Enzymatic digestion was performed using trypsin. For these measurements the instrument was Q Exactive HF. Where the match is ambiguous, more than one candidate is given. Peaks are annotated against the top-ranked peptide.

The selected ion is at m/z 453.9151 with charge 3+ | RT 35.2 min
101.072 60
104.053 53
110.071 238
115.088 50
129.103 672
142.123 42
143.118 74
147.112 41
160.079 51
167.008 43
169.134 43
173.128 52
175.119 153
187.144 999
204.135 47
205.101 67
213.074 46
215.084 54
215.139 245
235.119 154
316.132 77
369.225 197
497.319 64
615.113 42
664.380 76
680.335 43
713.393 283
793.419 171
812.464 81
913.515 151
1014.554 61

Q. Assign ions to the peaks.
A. 175.119 (y1 +R); 369.225 (y3 +PP); 497.319 (y4 +K); 713.393 (y6 +SE); 812.464 (y7 +V); 913.515 (y8 +T); 1014.554 (y9 +T); 215.139 (b2 +TI); 187.144 (a2); 104.053 (imm(M))

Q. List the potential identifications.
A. TIMTTVSEKPPR
Estimated confidence: confident, 99%

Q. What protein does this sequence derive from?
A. Electron transfer flavoprotein subunit beta/FixA family protein (NMQ05_15935, A0ACD4B4W3, Microbacterium maritypicum), residues 221 to 232; number of other genes with the same peptide: 1.

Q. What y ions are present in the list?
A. y1, y3, y4, y6, y7, y8 and y9.

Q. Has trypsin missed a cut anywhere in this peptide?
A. Zero missed sites.